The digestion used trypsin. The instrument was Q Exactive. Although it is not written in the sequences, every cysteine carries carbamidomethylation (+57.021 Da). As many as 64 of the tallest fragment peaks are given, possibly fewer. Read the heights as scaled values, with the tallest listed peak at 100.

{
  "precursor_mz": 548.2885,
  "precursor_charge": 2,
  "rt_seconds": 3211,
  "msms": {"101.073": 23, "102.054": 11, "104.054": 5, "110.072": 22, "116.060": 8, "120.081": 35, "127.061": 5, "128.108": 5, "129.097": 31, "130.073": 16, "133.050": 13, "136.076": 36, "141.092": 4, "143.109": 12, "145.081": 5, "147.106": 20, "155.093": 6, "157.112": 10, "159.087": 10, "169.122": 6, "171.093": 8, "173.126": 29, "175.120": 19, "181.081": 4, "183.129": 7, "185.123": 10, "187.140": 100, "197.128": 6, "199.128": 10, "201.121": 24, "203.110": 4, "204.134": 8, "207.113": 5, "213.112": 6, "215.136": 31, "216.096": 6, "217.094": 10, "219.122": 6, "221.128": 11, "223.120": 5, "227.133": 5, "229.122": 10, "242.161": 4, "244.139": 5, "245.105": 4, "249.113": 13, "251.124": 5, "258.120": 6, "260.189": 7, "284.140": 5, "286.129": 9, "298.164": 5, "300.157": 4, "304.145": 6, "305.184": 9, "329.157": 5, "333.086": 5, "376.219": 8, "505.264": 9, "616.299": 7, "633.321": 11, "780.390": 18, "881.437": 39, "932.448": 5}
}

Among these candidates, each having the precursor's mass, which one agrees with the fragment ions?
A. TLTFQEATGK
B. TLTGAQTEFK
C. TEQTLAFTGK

Result: A, TLTFQEATGK. Series b and y, matched ions: 8 for A, 3 for B and 2 for C.

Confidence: confident, 99%
Labelled peaks: {"102.054": "Imm-E", "120.081": "Imm-F", "197.128": "b2-H2O", "204.134": "y2", "215.136": "b2", "305.184": "y3", "376.219": "y4", "505.264": "y5", "616.299": "y6-NH3", "633.321": "y6", "780.390": "y7", "881.437": "y8", "932.448": "b9-NH3"}